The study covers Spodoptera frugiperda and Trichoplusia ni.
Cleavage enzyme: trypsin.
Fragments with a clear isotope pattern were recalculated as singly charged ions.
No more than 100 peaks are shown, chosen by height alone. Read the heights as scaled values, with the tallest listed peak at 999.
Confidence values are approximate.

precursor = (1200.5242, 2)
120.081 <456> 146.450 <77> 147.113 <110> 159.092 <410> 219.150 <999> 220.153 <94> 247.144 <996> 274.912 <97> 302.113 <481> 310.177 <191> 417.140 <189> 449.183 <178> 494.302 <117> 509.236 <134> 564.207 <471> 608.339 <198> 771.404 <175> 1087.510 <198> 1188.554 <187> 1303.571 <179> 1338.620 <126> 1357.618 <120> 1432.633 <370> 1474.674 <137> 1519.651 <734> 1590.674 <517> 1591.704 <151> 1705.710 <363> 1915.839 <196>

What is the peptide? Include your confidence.
FVFDWDASEDTSNDYNALYK (0.99)

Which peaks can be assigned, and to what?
{"120.081": "immonium F", "147.113": "y(1)", "159.092": "immonium W", "219.150": "a(2)", "220.153": "a(2) iso1", "247.144": "b(2)", "302.113": "internal DW", "310.177": "y(2)", "417.140": "internal DWD", "449.183": "internal FDW", "494.302": "y(4)", "509.236": "b(4)", "564.207": "internal FDWD", "608.339": "y(5)", "771.404": "y(6)", "1087.510": "y(9)", "1188.554": "y(10)", "1303.571": "y(11)", "1432.633": "y(12)", "1519.651": "y(13)", "1590.674": "y(14)", "1705.710": "y(15)"}

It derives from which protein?
Probable ATP-dependent RNA helicase DDX23 (LOC118262377, A0A2H1VT46, Spodoptera frugiperda), residues 340 to 359 (shared; other genes: 1).

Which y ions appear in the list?
y1, y2, y4, y5, y6, y9, y10, y11, y12, y13, y14 and y15.